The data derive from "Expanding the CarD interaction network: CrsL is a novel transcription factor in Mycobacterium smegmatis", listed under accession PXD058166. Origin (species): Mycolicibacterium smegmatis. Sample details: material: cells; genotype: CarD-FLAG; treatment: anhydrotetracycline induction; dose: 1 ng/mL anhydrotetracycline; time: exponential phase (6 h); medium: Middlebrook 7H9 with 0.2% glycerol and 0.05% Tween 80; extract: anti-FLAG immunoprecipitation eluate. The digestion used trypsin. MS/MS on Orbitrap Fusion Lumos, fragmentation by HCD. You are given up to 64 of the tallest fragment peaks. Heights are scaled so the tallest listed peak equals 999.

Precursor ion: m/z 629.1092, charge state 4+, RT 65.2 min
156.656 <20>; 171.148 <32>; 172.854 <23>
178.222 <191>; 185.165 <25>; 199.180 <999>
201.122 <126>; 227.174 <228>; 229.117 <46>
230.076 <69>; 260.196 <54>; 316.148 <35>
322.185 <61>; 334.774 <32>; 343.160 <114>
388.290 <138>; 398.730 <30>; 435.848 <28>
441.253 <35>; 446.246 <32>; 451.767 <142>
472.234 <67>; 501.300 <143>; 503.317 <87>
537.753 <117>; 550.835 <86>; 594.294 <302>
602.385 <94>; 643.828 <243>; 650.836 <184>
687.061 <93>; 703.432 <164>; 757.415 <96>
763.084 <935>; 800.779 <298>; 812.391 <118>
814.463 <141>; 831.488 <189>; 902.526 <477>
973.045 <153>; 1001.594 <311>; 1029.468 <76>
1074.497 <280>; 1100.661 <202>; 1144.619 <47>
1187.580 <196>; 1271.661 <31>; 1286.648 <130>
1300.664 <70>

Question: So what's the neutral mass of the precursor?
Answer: Applying (m/z − 1.00728) × 4 yields 2512.408 Da.

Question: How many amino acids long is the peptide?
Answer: Residue count: 22.

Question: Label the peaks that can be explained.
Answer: y2 +LK (260.196), y3 +K (388.290), y4 +D (503.317), y5 +V (602.385), y6 +T (703.432), y7 +Q (831.488), y8 +A (902.526), y8^2+ (451.767), y9 +V (1001.594), y9^2+ (501.300), y10 +V (1100.661), y10^2+ (550.835), y17^2+ (973.045), y20^3+ +NDL (763.084), y21^3+ +I (800.779), b2 +II (227.174), b11 (1300.664), b11^2+ (650.836), y7-NH3 (814.463), a2 (199.180), internal-TV (201.122), internal-DL (229.117), internal-ND (230.076), internal-TVD (316.148), internal-IND (343.160), internal-PMIV (441.253)

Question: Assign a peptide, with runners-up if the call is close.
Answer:
1) IINDLAERFPMIVVAQTVDKLK (very strong)